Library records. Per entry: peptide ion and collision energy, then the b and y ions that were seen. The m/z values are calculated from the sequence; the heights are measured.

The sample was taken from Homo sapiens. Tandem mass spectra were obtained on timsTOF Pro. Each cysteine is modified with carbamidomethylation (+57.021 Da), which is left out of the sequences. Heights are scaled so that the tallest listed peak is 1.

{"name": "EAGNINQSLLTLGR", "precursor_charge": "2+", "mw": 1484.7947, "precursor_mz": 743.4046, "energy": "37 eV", "msms": [[372.151,0.54,"b4"],[446.272,0.60,"y4"],[485.235,0.49,"b5"],[559.356,0.32,"y5"],[599.278,0.33,"b6"],[672.440,0.42,"y6"],[727.337,0.70,"b7"],[759.472,1.00,"y7"],[814.369,0.42,"b8"],[887.531,0.40,"y8"],[927.453,0.44,"b9"],[1001.574,0.49,"y9"],[1114.658,0.44,"y10"]]}

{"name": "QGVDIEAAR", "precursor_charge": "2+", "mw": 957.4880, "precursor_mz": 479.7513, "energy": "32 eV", "msms": [[317.193,0.23,"y3"],[400.183,0.47,"b4"],[446.236,0.50,"y4"],[559.320,0.40,"y5"],[674.347,1.00,"y6"],[773.415,0.43,"y7"],[830.437,0.18,"y8"]]}

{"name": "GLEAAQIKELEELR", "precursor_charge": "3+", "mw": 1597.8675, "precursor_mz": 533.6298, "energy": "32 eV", "msms": [[458.759,0.53,"y7++"],[546.288,0.75,"y4"],[614.848,1.00,"y10++"],[650.367,0.67,"y11++"],[659.372,0.41,"y5"],[714.888,0.88,"y12++"],[771.430,0.75,"y13++"],[788.415,0.68,"y6"],[916.510,0.99,"y7"],[1029.594,0.35,"y8"],[1157.652,0.49,"y9"]]}

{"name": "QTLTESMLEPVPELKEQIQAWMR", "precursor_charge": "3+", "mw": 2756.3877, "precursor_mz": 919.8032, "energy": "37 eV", "msms": [[563.276,0.40,"y4"],[691.334,0.91,"y5"],[764.901,0.94,"y12++"],[791.360,0.86,"b7"],[848.945,1.00,"b15++"],[862.961,0.72,"y14++"],[927.483,0.84,"y15++"],[984.025,0.54,"y16++"],[1033.487,0.11,"b9"],[1049.545,0.66,"y17++"],[1061.520,0.82,"y8"],[1093.061,0.47,"y18++"],[1157.582,0.76,"y19++"],[1208.106,0.69,"y20++"],[1264.648,0.67,"y21++"],[1528.794,0.24,"y12"]]}

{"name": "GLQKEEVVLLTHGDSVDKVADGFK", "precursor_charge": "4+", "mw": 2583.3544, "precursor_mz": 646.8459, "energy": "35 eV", "msms": [[351.203,0.44,"y3"],[466.230,0.75,"y4"],[537.267,1.00,"y5"],[636.335,0.17,"y6"],[685.352,0.29,"b6"],[687.836,0.64,"y13++"],[738.360,0.96,"y14++"],[760.409,0.57,"b14++"],[764.430,0.20,"y7"],[784.420,0.34,"b7"],[794.902,0.58,"y15++"],[803.925,0.60,"b15++"],[851.444,0.37,"y16++"],[883.488,0.50,"b8"],[975.021,0.17,"b18++"],[996.572,0.42,"b9"],[1024.555,0.07,"b19++"],[1065.557,0.21,"y10"],[1109.656,0.32,"b10"],[1180.584,0.07,"y11"]]}

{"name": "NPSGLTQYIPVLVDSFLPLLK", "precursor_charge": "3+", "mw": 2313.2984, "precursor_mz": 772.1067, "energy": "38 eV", "msms": [[470.334,0.40,"y4"],[570.288,0.67,"b6"],[583.418,0.63,"y5"],[698.347,0.48,"b7"],[817.518,0.78,"y7"],[861.410,0.47,"b8"],[932.545,0.45,"y8"],[974.494,1.00,"b9"],[1031.614,0.90,"y9"],[1071.547,0.34,"b10"],[1144.698,0.44,"y10"],[1340.819,0.47,"y12"]]}

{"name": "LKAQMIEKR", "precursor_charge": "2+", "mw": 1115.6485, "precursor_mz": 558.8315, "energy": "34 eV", "msms": [[432.257,0.62,"y3"],[545.341,0.91,"y4"],[676.381,0.31,"y5"],[804.440,0.90,"y6"],[814.449,1.00,"b7"],[875.477,0.86,"y7"],[1003.572,0.46,"y8"]]}

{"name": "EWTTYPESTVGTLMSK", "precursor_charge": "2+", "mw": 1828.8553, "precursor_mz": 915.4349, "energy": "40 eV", "msms": [[234.145,0.40,"y2"],[316.129,0.48,"b2"],[478.269,0.53,"y4"],[518.225,0.91,"b4"],[636.339,0.28,"y6"],[681.288,0.07,"b5"],[735.407,0.59,"y7"],[923.487,0.36,"y9"],[1149.582,1.00,"y11"],[1312.645,0.56,"y12"]]}

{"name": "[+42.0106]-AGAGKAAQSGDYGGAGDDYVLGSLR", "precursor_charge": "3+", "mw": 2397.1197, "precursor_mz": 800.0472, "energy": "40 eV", "msms": [[285.156,0.84,"b7++"],[427.230,0.67,"b5"],[498.267,1.00,"b6"],[569.304,0.54,"b7"],[807.873,0.80,"y16++"],[915.419,0.35,"y18++"],[950.937,0.59,"y19++"],[986.456,0.42,"y20++"],[1119.506,0.35,"b12"]]}

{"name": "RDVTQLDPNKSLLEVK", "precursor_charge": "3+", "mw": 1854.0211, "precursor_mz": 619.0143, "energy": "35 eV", "msms": [[246.181,0.59,"y2"],[272.135,0.49,"b2"],[371.204,0.41,"b3"],[465.785,0.77,"y8++"],[472.251,0.99,"b4"],[514.311,0.47,"y9++"],[600.310,0.98,"b5"],[627.826,0.54,"b11++"],[684.367,0.99,"b12++"],[688.424,0.91,"y6"],[713.394,0.65,"b6"],[816.519,0.19,"y7"],[828.421,1.00,"b7"],[925.474,0.08,"b8"],[930.562,0.54,"y8"],[1027.615,0.43,"y9"],[1142.642,0.38,"y10"]]}